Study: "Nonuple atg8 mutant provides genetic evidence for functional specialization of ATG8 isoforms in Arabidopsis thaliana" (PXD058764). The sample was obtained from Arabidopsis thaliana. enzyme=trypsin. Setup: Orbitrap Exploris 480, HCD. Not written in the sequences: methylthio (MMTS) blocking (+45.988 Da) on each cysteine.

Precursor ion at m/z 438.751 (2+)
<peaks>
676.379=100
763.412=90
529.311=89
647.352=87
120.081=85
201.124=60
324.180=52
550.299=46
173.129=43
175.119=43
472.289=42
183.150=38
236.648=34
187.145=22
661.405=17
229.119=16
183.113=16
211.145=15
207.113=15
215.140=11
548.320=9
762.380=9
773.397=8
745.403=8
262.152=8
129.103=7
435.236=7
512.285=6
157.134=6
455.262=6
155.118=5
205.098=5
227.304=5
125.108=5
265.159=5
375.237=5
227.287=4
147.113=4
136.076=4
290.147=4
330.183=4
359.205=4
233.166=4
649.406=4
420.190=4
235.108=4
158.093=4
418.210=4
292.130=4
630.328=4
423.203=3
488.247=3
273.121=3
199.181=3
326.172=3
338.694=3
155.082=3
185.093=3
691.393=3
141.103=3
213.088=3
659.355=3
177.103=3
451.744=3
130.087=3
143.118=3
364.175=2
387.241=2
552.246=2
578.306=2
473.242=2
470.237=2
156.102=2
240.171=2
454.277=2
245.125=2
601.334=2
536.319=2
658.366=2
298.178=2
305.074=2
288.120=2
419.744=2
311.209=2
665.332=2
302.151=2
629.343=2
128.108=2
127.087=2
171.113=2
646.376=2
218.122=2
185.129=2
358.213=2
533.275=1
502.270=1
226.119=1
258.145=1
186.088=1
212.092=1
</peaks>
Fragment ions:
* 175.119 = y1 +R
* 262.152 = y2 +S
* 375.237 = y3 +I
* 472.289 = y4 +P
* 236.648 = y4++
* 529.311 = y5 +G
* 265.159 = y5++
* 676.379 = y6 +F
* 338.694 = y6++
* 763.412 = y7 +S
* 201.124 = b2 +LS
* 502.270 = b5 +FGP
* 158.093 = y1-NH3
* 245.125 = y2-NH3
* 358.213 = y3-NH3
* 454.277 = y4-H2O
* 455.262 = y4-NH3
* 512.285 = y5-NH3
* 658.366 = y6-H2O
* 659.355 = y6-NH3
* 745.403 = y7-H2O
* 183.113 = b2-H2O
* 330.183 = b3-H2O
* 173.129 = a2
* 127.087 = int(GP-CO)
* 155.082 = int(GP)
* 177.103 = int(FG-CO)
* 183.150 = int(PI-CO)
* 205.098 = int(FG)
* 207.113 = int(SF-CO)
* 211.145 = int(PI)
* 235.108 = int(SF)
* 292.130 = int(SFG)
* 298.178 = int(PIS)
* 302.151 = int(FGP)
* 120.081 = imm(F)
Candidates, best first:
1) LSFGPISR - 99%
Modifications: none; Chemical formula: C40H65N11O11; Calculated mass: 875.4865 Da; Backbone bonds with an ion: 7 of 7; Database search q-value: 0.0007